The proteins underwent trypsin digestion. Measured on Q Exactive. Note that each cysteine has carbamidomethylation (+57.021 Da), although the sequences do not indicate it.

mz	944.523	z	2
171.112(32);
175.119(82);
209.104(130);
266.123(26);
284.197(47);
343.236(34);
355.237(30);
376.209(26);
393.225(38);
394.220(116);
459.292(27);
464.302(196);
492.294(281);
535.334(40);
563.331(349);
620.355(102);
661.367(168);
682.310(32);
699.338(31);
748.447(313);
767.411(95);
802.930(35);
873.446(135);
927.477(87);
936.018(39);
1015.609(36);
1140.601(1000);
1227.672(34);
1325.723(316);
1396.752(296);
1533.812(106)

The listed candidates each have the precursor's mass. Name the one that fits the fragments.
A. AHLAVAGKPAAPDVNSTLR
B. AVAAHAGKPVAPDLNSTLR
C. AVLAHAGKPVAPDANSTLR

C = AVLAHAGKPVAPDANSTLR.

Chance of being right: 0.99
Fragment matches: 171.112 b2, 175.119 y1, 209.104 int AH, 266.123 int HAG, 284.197 b3, 355.237 b4, 393.225 int LAHA, 394.220 int HAGK, 464.302 a5, 492.294 b5, 535.334 a6, 563.331 b6, 620.355 b7, 661.367 y6, 748.447 b8, 767.411 y15++, 802.930 y16++, 873.446 y8, 936.018 parent-NH3++, 1015.609 b11, 1140.601 y11, 1227.672 b13, 1325.723 y13, 1396.752 y14, 1533.812 y15